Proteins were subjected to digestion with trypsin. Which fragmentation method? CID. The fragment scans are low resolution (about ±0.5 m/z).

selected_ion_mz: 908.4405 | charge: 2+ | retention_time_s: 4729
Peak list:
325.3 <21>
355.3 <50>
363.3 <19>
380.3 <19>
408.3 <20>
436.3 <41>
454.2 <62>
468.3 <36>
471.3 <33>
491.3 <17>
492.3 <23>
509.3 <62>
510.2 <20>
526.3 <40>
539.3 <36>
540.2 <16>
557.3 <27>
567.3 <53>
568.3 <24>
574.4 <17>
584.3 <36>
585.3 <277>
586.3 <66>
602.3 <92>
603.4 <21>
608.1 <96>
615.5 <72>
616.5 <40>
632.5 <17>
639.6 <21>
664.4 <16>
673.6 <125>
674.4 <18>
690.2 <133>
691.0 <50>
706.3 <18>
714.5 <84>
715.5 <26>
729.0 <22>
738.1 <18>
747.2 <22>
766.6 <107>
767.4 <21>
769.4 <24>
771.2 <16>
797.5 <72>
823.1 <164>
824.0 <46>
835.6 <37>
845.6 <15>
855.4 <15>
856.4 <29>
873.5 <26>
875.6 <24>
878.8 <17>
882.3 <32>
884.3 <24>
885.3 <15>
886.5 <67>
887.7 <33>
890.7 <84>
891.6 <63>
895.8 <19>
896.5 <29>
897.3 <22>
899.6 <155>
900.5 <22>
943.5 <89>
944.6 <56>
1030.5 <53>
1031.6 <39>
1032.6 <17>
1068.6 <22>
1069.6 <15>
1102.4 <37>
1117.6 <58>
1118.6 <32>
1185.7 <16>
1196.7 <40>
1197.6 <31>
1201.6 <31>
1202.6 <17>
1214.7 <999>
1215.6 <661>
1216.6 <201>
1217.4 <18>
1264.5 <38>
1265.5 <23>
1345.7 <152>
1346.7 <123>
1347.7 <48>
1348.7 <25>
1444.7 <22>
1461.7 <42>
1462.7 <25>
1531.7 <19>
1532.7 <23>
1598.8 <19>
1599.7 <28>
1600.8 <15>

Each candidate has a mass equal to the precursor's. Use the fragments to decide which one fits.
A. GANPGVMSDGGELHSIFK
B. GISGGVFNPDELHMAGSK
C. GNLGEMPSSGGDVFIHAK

C - GNLGEMPSSGGDVFIHAK. Per candidate, the matched b and y ions number 7 for A, 7 for B and 25 for C.

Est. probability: 0.99
Annotated peaks: y12 at 1214.7, y12+i at 1215.6, b6-17 at 585.3, y16^2 at 823.1, p-18^2 at 899.6, y13 at 1345.7, y13^2 at 673.6, y13+i at 1346.7, y15^2 at 766.6, y12^2 at 608.1, b6 at 602.3, y9 at 943.5, y6 at 714.5, y5 at 615.5, y8 at 886.5, b6-17+i at 586.3, b5-17 at 454.2, y11 at 1117.6, y9+i at 944.6, y10 at 1030.5, y3 at 355.3, b15 at 1461.7, y12-18 at 1196.7, y10+i at 1031.6, b12 at 1102.4, b6-18 at 584.3, y4 at 468.3, y8+i at 887.7, b5 at 471.3, y11+i at 1118.6, b13 at 1201.6, b9-17 at 856.4, b9 at 873.5, y6+i at 715.5, b15+i at 1462.7, b14 at 1348.7, b8-17 at 769.4, b15-17 at 1444.7, b4-17 at 325.3, b6+i at 603.4, b16 at 1598.8, b13+i at 1202.6